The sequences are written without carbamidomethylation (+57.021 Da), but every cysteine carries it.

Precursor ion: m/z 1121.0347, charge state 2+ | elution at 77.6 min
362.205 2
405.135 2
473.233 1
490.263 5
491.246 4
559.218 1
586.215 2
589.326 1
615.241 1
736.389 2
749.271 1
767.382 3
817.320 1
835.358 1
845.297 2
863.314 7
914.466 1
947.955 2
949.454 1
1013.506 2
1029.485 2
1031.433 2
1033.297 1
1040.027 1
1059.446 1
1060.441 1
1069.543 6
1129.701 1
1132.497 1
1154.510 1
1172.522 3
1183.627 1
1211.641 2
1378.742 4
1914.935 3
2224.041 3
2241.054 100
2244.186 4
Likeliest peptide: YYGN(+0.98)SYNPVIGEFFVQNTK (0.95)
Modified residues: deamidation on N4 | Molecular formula: C105H145N23O32 | Monoisotopic mass: 2240.0426 Da | Precursor mass error: +5.5 ppm | Share of listed intensity explained: 80% | Stretches of unproven order: G3-S5, P8-V9, G11-F13, N17-K19
Labelled peaks:
362.205 2 y3
405.135 2 ?
473.233 1 y4-NH3
490.263 5 y4
491.246 4 ?
559.218 1 ?
586.215 2 b5
589.326 1 y5
615.241 1 ?
736.389 2 y6
749.271 1 b6
767.382 3 ?
817.320 1 ?
835.358 1 ?
845.297 2 b7-H2O
863.314 7 b7
914.466 1 ?
947.955 2 ?
949.454 1 y17-NH3++
1013.506 2 ?
1029.485 2 ?
1031.433 2 ?
1033.297 1 ?
1040.027 1 ?
1059.446 1 b9
1060.441 1 b9 isotope
1069.543 6 y9
1129.701 1 ?
1132.497 1 ?
1154.510 1 b10-H2O
1172.522 3 b10
1183.627 1 ?
1211.641 2 ?
1378.742 4 y12
1914.935 3 y17
2224.041 3 ?
2241.054 100 p
2244.186 4 ?

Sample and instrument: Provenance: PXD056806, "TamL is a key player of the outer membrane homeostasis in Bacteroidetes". Species sampled: Flavobacterium johnsoniae. Sample details: medium: CYE medium. The proteins had been digested by trypsin. Data were collected on timsTOF Pro.